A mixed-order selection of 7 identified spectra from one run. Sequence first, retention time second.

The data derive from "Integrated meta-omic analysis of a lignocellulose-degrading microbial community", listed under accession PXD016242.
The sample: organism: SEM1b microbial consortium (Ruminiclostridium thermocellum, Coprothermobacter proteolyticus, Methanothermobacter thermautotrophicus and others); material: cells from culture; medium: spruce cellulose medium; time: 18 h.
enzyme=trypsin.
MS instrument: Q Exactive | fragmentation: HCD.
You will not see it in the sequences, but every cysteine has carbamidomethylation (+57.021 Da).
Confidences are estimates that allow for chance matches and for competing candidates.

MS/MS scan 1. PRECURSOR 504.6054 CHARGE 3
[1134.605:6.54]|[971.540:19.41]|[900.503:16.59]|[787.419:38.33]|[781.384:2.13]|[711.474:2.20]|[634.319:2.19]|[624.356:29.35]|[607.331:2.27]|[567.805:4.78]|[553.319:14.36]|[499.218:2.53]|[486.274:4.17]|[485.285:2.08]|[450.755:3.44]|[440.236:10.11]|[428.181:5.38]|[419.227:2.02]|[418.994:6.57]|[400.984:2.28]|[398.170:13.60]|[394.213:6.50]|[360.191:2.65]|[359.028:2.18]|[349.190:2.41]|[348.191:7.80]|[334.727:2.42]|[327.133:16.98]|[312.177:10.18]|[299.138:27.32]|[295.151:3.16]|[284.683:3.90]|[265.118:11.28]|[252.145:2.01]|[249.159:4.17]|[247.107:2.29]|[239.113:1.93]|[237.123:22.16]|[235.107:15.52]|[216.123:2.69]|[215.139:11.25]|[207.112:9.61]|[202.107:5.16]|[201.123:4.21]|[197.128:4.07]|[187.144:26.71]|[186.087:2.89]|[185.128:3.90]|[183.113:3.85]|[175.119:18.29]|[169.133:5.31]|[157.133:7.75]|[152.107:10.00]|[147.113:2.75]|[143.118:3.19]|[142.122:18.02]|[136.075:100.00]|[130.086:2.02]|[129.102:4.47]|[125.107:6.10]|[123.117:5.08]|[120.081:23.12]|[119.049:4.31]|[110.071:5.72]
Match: LTYYALYALQHR
ID confidence: 99%
Also possible: none found
Fragment matches:
[1134.605:6.54] y9|[971.540:19.41] y8|[900.503:16.59] y7|[787.419:38.33] y6|[781.384:2.13] ?|[711.474:2.20] ?|[634.319:2.19] ?|[624.356:29.35] y5|[607.331:2.27] y5-NH3|[567.805:4.78] y9²⁺|[553.319:14.36] y4|[499.218:2.53] internal TYYA|[486.274:4.17] y8²⁺|[485.285:2.08] ?|[450.755:3.44] y7²⁺|[440.236:10.11] y3|[428.181:5.38] internal TYY|[419.227:2.02] internal ALYA|[418.994:6.57] ?|[400.984:2.28] ?|[398.170:13.60] internal YYA|[394.213:6.50] y6²⁺|[360.191:2.65] b3-H2O|[359.028:2.18] ?|[349.190:2.41] ?|[348.191:7.80] internal YAL|[334.727:2.42] ?|[327.133:16.98] internal YY|[312.177:10.18] y2|[299.138:27.32] internal YY-CO|[295.151:3.16] y2-NH3|[284.683:3.90] ?|[265.118:11.28] internal TY|[252.145:2.01] ?|[249.159:4.17] ?|[247.107:2.29] internal TY-H2O|[239.113:1.93] ?|[237.123:22.16] internal TY-CO|[235.107:15.52] internal YA|[216.123:2.69] ?|[215.139:11.25] b2|[207.112:9.61] internal YA-CO|[202.107:5.16] ?|[201.123:4.21] ?|[197.128:4.07] b2-H2O|[187.144:26.71] a2|[186.087:2.89] ?|[185.128:3.90] internal AL|[183.113:3.85] ?|[175.119:18.29] y1|[169.133:5.31] ?|[157.133:7.75] internal AL-CO|[152.107:10.00] ?|[147.113:2.75] ?|[143.118:3.19] ?|[142.122:18.02] ?|[136.075:100.00] immonium Y|[130.086:2.02] ?|[129.102:4.47] ?|[125.107:6.10] ?|[123.117:5.08] ?|[120.081:23.12] ?|[119.049:4.31] ?|[110.071:5.72] immonium H
Retention time: 22.7 min

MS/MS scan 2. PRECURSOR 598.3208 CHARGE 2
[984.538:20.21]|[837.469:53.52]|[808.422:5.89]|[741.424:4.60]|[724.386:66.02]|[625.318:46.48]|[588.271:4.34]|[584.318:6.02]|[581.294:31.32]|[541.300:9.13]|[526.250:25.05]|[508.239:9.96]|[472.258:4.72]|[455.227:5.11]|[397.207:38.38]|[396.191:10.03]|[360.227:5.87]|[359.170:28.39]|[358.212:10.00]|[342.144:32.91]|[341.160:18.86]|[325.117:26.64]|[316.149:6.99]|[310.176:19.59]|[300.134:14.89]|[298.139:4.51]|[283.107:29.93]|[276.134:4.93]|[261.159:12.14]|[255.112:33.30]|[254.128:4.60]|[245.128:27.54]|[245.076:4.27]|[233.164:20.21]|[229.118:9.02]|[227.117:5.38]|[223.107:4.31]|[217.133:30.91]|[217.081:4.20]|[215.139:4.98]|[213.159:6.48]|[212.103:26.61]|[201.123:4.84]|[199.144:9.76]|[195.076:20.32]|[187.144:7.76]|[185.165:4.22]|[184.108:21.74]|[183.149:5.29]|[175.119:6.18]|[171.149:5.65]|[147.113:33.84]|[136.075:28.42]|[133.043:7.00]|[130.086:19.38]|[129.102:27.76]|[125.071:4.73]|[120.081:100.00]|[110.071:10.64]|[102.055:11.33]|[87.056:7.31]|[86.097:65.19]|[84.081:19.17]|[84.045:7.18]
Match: NPFLVVESYK
ID confidence: 99%
Also possible: none found
Fragment matches:
[984.538:20.21] y8|[837.469:53.52] y7|[808.422:5.89] ?|[741.424:4.60] ?|[724.386:66.02] y6|[625.318:46.48] y5|[588.271:4.34] ?|[584.318:6.02] ?|[581.294:31.32] ?|[541.300:9.13] y9²⁺|[526.250:25.05] y4|[508.239:9.96] y4-H2O|[472.258:4.72] b4|[455.227:5.11] b4-NH3|[397.207:38.38] y3|[396.191:10.03] ?|[360.227:5.87] internal FLV|[359.170:28.39] b3|[358.212:10.00] internal PFL|[342.144:32.91] b3-NH3|[341.160:18.86] b3-H2O|[325.117:26.64] ?|[316.149:6.99] internal VES|[310.176:19.59] y2|[300.134:14.89] ?|[298.139:4.51] internal VES-H2O|[283.107:29.93] ?|[276.134:4.93] ?|[261.159:12.14] internal FL|[255.112:33.30] ?|[254.128:4.60] ?|[245.128:27.54] internal PF|[245.076:4.27] ?|[233.164:20.21] internal FL-CO|[229.118:9.02] internal VE|[227.117:5.38] ?|[223.107:4.31] ?|[217.133:30.91] internal PF-CO|[217.081:4.20] internal ES|[215.139:4.98] ?|[213.159:6.48] internal LV|[212.103:26.61] b2|[201.123:4.84] internal VE-CO|[199.144:9.76] internal VV|[195.076:20.32] b2-NH3|[187.144:7.76] ?|[185.165:4.22] internal LV-CO|[184.108:21.74] a2|[183.149:5.29] ?|[175.119:6.18] ?|[171.149:5.65] internal VV-CO|[147.113:33.84] y1|[136.075:28.42] immonium Y|[133.043:7.00] ?|[130.086:19.38] y1-NH3|[129.102:27.76] y1-H2O|[125.071:4.73] ?|[120.081:100.00] immonium F|[110.071:10.64] ?|[102.055:11.33] immonium E|[87.056:7.31] a1|[86.097:65.19] immonium L/I|[84.081:19.17] immonium K-NH3|[84.045:7.18] immonium E-H2O
Retention time: 24.6 min

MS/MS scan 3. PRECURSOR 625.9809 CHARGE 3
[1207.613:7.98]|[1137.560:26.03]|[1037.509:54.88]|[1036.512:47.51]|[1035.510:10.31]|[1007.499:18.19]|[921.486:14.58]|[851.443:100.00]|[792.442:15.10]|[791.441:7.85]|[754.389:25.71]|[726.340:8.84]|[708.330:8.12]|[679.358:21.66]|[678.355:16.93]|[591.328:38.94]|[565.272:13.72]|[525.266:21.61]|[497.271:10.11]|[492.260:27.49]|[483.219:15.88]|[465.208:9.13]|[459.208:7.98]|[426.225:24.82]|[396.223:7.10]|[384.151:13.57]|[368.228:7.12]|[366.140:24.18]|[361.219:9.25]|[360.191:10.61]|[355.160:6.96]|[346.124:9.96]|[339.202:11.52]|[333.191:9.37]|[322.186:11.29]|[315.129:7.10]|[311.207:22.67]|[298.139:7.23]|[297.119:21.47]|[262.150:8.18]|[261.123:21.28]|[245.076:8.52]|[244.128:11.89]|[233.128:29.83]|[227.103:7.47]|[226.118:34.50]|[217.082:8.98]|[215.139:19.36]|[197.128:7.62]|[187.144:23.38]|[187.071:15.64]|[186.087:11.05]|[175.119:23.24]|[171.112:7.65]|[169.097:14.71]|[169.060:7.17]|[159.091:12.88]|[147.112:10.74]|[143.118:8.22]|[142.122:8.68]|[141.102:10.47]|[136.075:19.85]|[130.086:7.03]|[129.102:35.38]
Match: EGQSVPAGIGEPYVMVSR
ID confidence: 99%
Also possible: none found
Fragment matches:
[1207.613:7.98] y11|[1137.560:26.03] ?|[1037.509:54.88] y9|[1036.512:47.51] ?|[1035.510:10.31] ?|[1007.499:18.19] ?|[921.486:14.58] ?|[851.443:100.00] y7|[792.442:15.10] ?|[791.441:7.85] ?|[754.389:25.71] y6|[726.340:8.84] b8|[708.330:8.12] b8-H2O|[679.358:21.66] ?|[678.355:16.93] ?|[591.328:38.94] y5|[565.272:13.72] ?|[525.266:21.61] internal PAGIGE|[497.271:10.11] ?|[492.260:27.49] y4|[483.219:15.88] b5-H2O|[465.208:9.13] ?|[459.208:7.98] ?|[426.225:24.82] y7²⁺|[396.223:7.10] internal PAGIG|[384.151:13.57] b4-H2O|[368.228:7.12] ?|[366.140:24.18] ?|[361.219:9.25] y3|[360.191:10.61] internal PYV|[355.160:6.96] ?|[346.124:9.96] ?|[339.202:11.52] internal PAGI|[333.191:9.37] ?|[322.186:11.29] ?|[315.129:7.10] b3|[311.207:22.67] ?|[298.139:7.23] ?|[297.119:21.47] b3-H2O|[262.150:8.18] y2|[261.123:21.28] internal PY|[245.076:8.52] ?|[244.128:11.89] ?|[233.128:29.83] internal PY-CO|[227.103:7.47] internal EP|[226.118:34.50] internal PAG|[217.082:8.98] ?|[215.139:19.36] ?|[197.128:7.62] internal VP|[187.144:23.38] ?|[187.071:15.64] b2|[186.087:11.05] internal GQ|[175.119:23.24] y1|[171.112:7.65] internal GI|[169.097:14.71] internal PA|[169.060:7.17] b2-H2O|[159.091:12.88] ?|[147.112:10.74] ?|[143.118:8.22] internal GI-CO|[142.122:8.68] ?|[141.102:10.47] internal PA-CO|[136.075:19.85] immonium Y|[130.086:7.03] ?|[129.102:35.38] ?
Retention time: 26.1 min

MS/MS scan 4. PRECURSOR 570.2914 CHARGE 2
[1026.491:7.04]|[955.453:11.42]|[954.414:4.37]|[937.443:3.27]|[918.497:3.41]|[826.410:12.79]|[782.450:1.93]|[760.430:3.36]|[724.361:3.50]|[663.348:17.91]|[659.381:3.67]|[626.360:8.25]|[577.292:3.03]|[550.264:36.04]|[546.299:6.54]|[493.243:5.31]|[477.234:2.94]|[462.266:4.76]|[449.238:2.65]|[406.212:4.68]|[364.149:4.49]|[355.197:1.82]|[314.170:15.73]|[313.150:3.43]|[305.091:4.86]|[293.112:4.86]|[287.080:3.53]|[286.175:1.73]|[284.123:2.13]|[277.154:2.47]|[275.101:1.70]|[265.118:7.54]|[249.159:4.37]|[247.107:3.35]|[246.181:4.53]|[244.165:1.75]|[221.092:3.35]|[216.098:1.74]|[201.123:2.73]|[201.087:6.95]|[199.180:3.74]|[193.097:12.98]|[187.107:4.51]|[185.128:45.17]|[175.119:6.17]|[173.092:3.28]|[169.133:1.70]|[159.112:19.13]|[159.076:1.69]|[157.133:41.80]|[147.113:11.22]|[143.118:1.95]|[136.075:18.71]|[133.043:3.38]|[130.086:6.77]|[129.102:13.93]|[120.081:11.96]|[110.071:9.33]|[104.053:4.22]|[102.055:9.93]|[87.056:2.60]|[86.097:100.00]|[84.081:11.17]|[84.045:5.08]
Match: LAEYIGSCVK
ID confidence: 99%
Also possible: none found
Fragment matches:
[1026.491:7.04] y9|[955.453:11.42] y8|[954.414:4.37] ?|[937.443:3.27] y8-H2O|[918.497:3.41] ?|[826.410:12.79] y7|[782.450:1.93] ?|[760.430:3.36] ?|[724.361:3.50] ?|[663.348:17.91] y6|[659.381:3.67] ?|[626.360:8.25] ?|[577.292:3.03] ?|[550.264:36.04] y5|[546.299:6.54] ?|[493.243:5.31] y4|[477.234:2.94] b4|[462.266:4.76] ?|[449.238:2.65] a4|[406.212:4.68] y3|[364.149:4.49] internal AEY|[355.197:1.82] ?|[314.170:15.73] b3|[313.150:3.43] ?|[305.091:4.86] internal GSC|[293.112:4.86] internal EY|[287.080:3.53] internal GSC-H2O|[286.175:1.73] a3|[284.123:2.13] ?|[277.154:2.47] internal YI|[275.101:1.70] internal EY-H2O|[265.118:7.54] internal EY-CO|[249.159:4.37] internal YI-CO|[247.107:3.35] ?|[246.181:4.53] y2|[244.165:1.75] ?|[221.092:3.35] ?|[216.098:1.74] ?|[201.123:2.73] ?|[201.087:6.95] internal AE|[199.180:3.74] ?|[193.097:12.98] ?|[187.107:4.51] ?|[185.128:45.17] b2|[175.119:6.17] ?|[173.092:3.28] internal AE-CO|[169.133:1.70] ?|[159.112:19.13] ?|[159.076:1.69] ?|[157.133:41.80] a2|[147.113:11.22] y1|[143.118:1.95] ?|[136.075:18.71] immonium Y|[133.043:3.38] immonium C(cam)|[130.086:6.77] y1-NH3|[129.102:13.93] y1-H2O|[120.081:11.96] ?|[110.071:9.33] ?|[104.053:4.22] ?|[102.055:9.93] immonium E|[87.056:2.60] ?|[86.097:100.00] immonium L/I|[84.081:11.17] immonium K-NH3|[84.045:5.08] immonium E-H2O
Retention time: 14.8 min

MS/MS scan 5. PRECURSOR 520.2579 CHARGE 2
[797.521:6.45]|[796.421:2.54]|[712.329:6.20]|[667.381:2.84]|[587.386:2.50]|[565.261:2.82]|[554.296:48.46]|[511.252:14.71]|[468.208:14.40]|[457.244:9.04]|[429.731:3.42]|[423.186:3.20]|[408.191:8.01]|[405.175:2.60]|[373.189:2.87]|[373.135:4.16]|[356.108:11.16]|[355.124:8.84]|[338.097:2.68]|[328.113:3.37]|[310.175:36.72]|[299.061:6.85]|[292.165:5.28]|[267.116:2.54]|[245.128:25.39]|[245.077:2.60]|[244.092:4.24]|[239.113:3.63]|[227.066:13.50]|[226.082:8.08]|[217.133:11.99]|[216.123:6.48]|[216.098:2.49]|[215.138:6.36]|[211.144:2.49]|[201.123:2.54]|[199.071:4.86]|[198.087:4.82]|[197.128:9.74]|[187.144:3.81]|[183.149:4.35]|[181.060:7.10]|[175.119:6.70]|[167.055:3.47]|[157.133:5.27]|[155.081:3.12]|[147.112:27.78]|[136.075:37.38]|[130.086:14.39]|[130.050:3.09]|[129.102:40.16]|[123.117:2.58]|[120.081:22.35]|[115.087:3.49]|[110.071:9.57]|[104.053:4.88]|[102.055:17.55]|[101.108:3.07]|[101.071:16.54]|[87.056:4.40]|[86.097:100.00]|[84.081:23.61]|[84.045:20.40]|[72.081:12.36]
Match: QDEIPFYK
ID confidence: 99%
Also possible: none found
Fragment matches:
[797.521:6.45] ?|[796.421:2.54] y6|[712.329:6.20] b6-H2O|[667.381:2.84] y5|[587.386:2.50] ?|[565.261:2.82] b5-H2O|[554.296:48.46] y4|[511.252:14.71] precursor-H2O²⁺|[468.208:14.40] b4-H2O|[457.244:9.04] y3|[429.731:3.42] ?|[423.186:3.20] ?|[408.191:8.01] internal PFY|[405.175:2.60] ?|[373.189:2.87] ?|[373.135:4.16] b3|[356.108:11.16] b3-NH3|[355.124:8.84] b3-H2O|[338.097:2.68] ?|[328.113:3.37] ?|[310.175:36.72] y2|[299.061:6.85] ?|[292.165:5.28] y2-H2O|[267.116:2.54] ?|[245.128:25.39] internal PF|[245.077:2.60] internal DE|[244.092:4.24] b2|[239.113:3.63] ?|[227.066:13.50] b2-NH3|[226.082:8.08] b2-H2O|[217.133:11.99] internal PF-CO|[216.123:6.48] ?|[216.098:2.49] a2|[215.138:6.36] ?|[211.144:2.49] internal IP|[201.123:2.54] ?|[199.071:4.86] ?|[198.087:4.82] ?|[197.128:9.74] ?|[187.144:3.81] ?|[183.149:4.35] internal IP-CO|[181.060:7.10] ?|[175.119:6.70] ?|[167.055:3.47] ?|[157.133:5.27] ?|[155.081:3.12] ?|[147.112:27.78] y1|[136.075:37.38] immonium Y|[130.086:14.39] y1-NH3|[130.050:3.09] ?|[129.102:40.16] y1-H2O|[123.117:2.58] ?|[120.081:22.35] immonium F|[115.087:3.49] ?|[110.071:9.57] ?|[104.053:4.88] ?|[102.055:17.55] immonium E|[101.108:3.07] immonium K|[101.071:16.54] a1|[87.056:4.40] ?|[86.097:100.00] immonium L/I|[84.081:23.61] immonium K-NH3|[84.045:20.40] immonium E-H2O|[72.081:12.36] ?
Retention time: 19.0 min

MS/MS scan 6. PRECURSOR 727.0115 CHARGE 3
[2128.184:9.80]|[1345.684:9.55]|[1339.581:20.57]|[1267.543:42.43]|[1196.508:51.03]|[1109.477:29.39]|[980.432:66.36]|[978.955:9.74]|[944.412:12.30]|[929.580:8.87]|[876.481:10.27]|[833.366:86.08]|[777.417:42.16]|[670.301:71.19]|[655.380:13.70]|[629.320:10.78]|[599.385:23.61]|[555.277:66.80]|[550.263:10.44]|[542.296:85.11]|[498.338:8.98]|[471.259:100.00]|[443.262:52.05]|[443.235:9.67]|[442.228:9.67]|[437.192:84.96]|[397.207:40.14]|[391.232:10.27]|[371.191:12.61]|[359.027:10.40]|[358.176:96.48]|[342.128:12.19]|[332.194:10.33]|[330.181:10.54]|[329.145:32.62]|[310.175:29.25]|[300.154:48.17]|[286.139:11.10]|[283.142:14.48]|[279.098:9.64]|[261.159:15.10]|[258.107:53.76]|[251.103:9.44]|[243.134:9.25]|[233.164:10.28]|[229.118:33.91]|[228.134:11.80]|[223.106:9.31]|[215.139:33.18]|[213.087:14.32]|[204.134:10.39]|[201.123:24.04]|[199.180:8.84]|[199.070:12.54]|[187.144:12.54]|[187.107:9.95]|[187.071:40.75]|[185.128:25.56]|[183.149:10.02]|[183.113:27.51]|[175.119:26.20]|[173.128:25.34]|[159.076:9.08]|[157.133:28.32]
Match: [Gln->pyro-Glu]-QVFLALDAAASEFYDGTSYK
ID confidence: 99%
Also possible: none found
Fragment matches:
[2128.184:9.80] ?|[1345.684:9.55] ?|[1339.581:20.57] ?|[1267.543:42.43] y11|[1196.508:51.03] y10|[1109.477:29.39] y9|[980.432:66.36] y8|[978.955:9.74] ?|[944.412:12.30] ?|[929.580:8.87] ?|[876.481:10.27] ?|[833.366:86.08] y7|[777.417:42.16] ?|[670.301:71.19] y6|[655.380:13.70] b6|[629.320:10.78] ?|[599.385:23.61] ?|[555.277:66.80] y5|[550.263:10.44] ?|[542.296:85.11] b5|[498.338:8.98] ?|[471.259:100.00] b4|[443.262:52.05] a4|[443.235:9.67] ?|[442.228:9.67] ?|[437.192:84.96] ?|[397.207:40.14] y3|[391.232:10.27] ?|[371.191:12.61] internal ALDA|[359.027:10.40] ?|[358.176:96.48] b3|[342.128:12.19] ?|[332.194:10.33] internal FLA|[330.181:10.54] a3|[329.145:32.62] internal DAAA|[310.175:29.25] y2|[300.154:48.17] internal ALD|[286.139:11.10] ?|[283.142:14.48] ?|[279.098:9.64] internal YD|[261.159:15.10] internal FL|[258.107:53.76] internal DAA|[251.103:9.44] internal SY|[243.134:9.25] ?|[233.164:10.28] internal FL-CO|[229.118:33.91] internal LD|[228.134:11.80] ?|[223.106:9.31] internal SY-CO|[215.139:33.18] ?|[213.087:14.32] ?|[204.134:10.39] ?|[201.123:24.04] internal LD-CO|[199.180:8.84] ?|[199.070:12.54] ?|[187.144:12.54] ?|[187.107:9.95] ?|[187.071:40.75] internal DA|[185.128:25.56] internal LA|[183.149:10.02] ?|[183.113:27.51] a2|[175.119:26.20] ?|[173.128:25.34] ?|[159.076:9.08] internal AS|[157.133:28.32] internal LA-CO
Retention time: 74.0 min

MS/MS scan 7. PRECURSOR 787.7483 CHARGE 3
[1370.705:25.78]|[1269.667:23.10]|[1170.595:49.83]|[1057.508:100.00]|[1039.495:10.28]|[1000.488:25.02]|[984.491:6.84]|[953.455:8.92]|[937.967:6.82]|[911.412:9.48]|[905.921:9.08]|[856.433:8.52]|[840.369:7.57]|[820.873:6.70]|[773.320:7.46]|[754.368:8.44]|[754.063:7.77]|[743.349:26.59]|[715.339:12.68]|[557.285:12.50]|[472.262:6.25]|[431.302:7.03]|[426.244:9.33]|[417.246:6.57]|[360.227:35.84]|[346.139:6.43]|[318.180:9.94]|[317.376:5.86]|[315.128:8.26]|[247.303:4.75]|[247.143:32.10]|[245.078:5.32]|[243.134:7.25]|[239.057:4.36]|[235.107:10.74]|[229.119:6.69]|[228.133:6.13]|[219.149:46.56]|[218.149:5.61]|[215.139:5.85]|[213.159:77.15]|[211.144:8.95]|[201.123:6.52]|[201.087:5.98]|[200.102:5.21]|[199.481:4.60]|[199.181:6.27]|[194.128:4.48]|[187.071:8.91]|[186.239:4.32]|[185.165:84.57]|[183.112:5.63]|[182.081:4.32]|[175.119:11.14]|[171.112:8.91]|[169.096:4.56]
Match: LVFVAAQDFTVIGGSLGEMHAAK
ID confidence: 99%
Also possible: none found
Fragment matches:
[1370.705:25.78] y14|[1269.667:23.10] y13|[1170.595:49.83] y12|[1057.508:100.00] y11|[1039.495:10.28] y11-H2O|[1000.488:25.02] y10|[984.491:6.84] ?|[953.455:8.92] ?|[937.967:6.82] ?|[911.412:9.48] ?|[905.921:9.08] ?|[856.433:8.52] y8|[840.369:7.57] ?|[820.873:6.70] ?|[773.320:7.46] ?|[754.368:8.44] ?|[754.063:7.77] ?|[743.349:26.59] y7|[715.339:12.68] ?|[557.285:12.50] y5|[472.262:6.25] ?|[431.302:7.03] ?|[426.244:9.33] y4|[417.246:6.57] internal VFVA|[360.227:35.84] b3|[346.139:6.43] ?|[318.180:9.94] internal FVA|[317.376:5.86] ?|[315.128:8.26] internal AQD|[247.303:4.75] ?|[247.143:32.10] internal VF|[245.078:5.32] ?|[243.134:7.25] ?|[239.057:4.36] ?|[235.107:10.74] ?|[229.119:6.69] ?|[228.133:6.13] internal IGG|[219.149:46.56] internal VF-CO|[218.149:5.61] y2|[215.139:5.85] ?|[213.159:77.15] b2|[211.144:8.95] ?|[201.123:6.52] y2-NH3|[201.087:5.98] ?|[200.102:5.21] internal AQ|[199.481:4.60] ?|[199.181:6.27] ?|[194.128:4.48] ?|[187.071:8.91] internal GE|[186.239:4.32] ?|[185.165:84.57] a2|[183.112:5.63] ?|[182.081:4.32] ?|[175.119:11.14] ?|[171.112:8.91] internal VA|[169.096:4.56] ?
Retention time: 82.1 min